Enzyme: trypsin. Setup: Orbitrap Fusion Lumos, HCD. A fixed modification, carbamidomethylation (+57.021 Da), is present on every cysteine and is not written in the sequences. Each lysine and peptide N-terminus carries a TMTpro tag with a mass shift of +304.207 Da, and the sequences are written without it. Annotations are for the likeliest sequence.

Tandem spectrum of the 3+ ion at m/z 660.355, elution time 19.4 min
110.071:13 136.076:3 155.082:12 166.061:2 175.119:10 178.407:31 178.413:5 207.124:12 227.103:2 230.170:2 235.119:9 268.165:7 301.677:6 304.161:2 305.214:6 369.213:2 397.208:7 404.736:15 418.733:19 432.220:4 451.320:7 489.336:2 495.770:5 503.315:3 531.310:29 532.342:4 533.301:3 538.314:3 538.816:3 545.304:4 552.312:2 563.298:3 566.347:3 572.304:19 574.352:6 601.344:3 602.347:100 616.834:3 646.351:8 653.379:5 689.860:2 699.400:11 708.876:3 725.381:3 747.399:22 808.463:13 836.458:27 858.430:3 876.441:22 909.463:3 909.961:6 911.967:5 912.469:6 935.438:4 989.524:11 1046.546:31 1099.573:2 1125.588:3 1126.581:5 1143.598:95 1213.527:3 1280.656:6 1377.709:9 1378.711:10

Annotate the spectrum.
175.119 is y1 +R | 304.161 is y2 +E | 432.220 is y3 +Q | 545.304 is y4 +L | 646.351 is y5 +T | 747.399 is y6 +T | 876.441 is y7 +E | 989.524 is y8 +L | 1046.546 is y9 +G | 1143.598 is y10 +P | 572.304 is y10^2+ | 1280.656 is y11 +H | 1377.709 is y12 +P | 531.310 is b2 +PE | 602.347 is b3 +A | 699.400 is b4 +P | 836.458 is b5 +H | 418.733 is b5^2+ | 495.770 is b7^2+ +PG | 552.312 is b8^2+ +L | 616.834 is b9^2+ +E | 858.430 is y7-18 | 1125.588 is y10-18 | 1126.581 is y10-17 | 563.298 is y10-18^2+ | 708.876 is b11-18^2+ | 503.315 is a2 | 574.352 is a3 | 808.463 is a5 | 155.082 is PG internal | 207.124 is PH-28 internal | 235.119 is PH internal | 268.165 is PGL internal | 397.208 is PGLE internal | 110.071 is imm. H | 305.214 is cleaved tag | 1378.711 is y12 13C

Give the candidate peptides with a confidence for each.
- PEAPHPGLETTLQER (very high, 99%)

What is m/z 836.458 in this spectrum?
The ion b5 accounts for m/z 836.458: the first 5 residues (PEAPH), charge 1+.

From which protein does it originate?
Coiled-coil and C2 domain-containing protein 1A (CC2D1A, Q6P1N0), residues 129 to 143.

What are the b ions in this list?
b2, b3, b4, b5, b7, b8 and b9.

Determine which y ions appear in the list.
y1, y2, y3, y4, y5, y6, y7, y8, y9, y10, y11 and y12.